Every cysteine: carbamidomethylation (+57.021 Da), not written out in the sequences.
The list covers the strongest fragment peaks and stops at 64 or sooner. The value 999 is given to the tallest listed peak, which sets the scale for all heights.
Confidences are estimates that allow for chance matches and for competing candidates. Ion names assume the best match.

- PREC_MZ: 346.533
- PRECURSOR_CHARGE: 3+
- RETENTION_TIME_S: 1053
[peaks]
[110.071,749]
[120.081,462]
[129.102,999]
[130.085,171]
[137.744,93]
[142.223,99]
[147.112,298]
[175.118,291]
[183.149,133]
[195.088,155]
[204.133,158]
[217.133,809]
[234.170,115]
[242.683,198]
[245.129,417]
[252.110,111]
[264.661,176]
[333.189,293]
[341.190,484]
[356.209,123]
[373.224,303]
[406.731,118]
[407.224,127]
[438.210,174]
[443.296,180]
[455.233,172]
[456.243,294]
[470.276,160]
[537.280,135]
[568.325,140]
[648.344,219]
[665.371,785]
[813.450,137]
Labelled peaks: 147.112 is y1, 204.133 is y2, 341.190 is y3, 455.233 is y4, 568.325 is y5, 665.371 is y6, 333.189 is y6++, 406.731 is y7++, 373.224 is b3, 470.276 is b4, 129.102 is y1-H2O, 130.085 is y1-NH3, 438.210 is y4-NH3, 648.344 is y6-NH3, 195.088 is internal-HG, 217.133 is internal-PF-CO, 245.129 is internal-PF, 252.110 is internal-NH, 110.071 is imm. H, 120.081 is imm. F
Proposed peptides:
- KPFPINHGK - high, 99%
Modified residues: none
Molecular formula: C49H76N14O11
Theoretical neutral mass: 1036.5818 Da
Explained intensity: 77%
Cleavages seen: 7 of 8

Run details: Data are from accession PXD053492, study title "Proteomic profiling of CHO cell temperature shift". Sample organism: Cricetulus griseus. Sample conditions: strain: CHO-K1 (monoclonal antibody producing); material: cells; medium: SFM-II; treatment: temperature shift to 31 °C. The digest was prepared with trypsin. For these measurements the instrument was Orbitrap Eclipse and fragmentation was done by HCD.